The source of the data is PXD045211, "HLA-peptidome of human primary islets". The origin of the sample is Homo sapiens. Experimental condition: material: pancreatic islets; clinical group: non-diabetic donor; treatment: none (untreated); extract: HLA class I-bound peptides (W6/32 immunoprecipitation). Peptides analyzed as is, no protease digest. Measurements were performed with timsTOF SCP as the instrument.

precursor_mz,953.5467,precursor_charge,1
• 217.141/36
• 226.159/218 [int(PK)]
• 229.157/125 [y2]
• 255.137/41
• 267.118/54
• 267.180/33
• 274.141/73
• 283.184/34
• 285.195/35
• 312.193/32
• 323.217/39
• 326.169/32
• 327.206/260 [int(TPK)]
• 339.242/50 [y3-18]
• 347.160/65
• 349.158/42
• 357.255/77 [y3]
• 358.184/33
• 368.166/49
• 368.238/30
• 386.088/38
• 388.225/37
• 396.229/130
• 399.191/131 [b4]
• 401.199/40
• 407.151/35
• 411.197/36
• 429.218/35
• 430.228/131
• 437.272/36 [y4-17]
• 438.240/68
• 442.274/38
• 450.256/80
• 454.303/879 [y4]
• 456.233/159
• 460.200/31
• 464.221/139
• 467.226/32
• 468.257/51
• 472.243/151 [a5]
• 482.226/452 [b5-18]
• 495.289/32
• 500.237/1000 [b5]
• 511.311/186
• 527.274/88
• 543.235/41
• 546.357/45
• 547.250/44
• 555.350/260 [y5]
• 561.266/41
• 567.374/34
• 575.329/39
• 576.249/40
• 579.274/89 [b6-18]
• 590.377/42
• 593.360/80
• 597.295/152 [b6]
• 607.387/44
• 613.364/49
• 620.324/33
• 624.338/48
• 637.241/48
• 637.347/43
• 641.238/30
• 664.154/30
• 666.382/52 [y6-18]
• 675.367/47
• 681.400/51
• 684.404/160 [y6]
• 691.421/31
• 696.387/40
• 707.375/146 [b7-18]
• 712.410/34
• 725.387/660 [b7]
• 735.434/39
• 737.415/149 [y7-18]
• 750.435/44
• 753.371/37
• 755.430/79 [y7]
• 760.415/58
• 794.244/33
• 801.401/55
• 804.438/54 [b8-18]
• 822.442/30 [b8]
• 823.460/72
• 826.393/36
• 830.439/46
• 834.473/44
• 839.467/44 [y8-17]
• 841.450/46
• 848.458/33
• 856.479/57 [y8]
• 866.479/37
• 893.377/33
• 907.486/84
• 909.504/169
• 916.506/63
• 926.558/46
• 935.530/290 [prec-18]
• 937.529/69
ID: PTAETPKPL (confidence 99%)
Chemical formula: C43H72N10O14
Calculated mass: 952.5229 Da
Mass error: +17.3 ppm
Share of listed intensity explained: 58%
Backbone bonds with an ion: 8 of 8
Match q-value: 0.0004
Species: Homo sapiens
Precursor neutral mass: 952.539 Da
Order taken from the database: none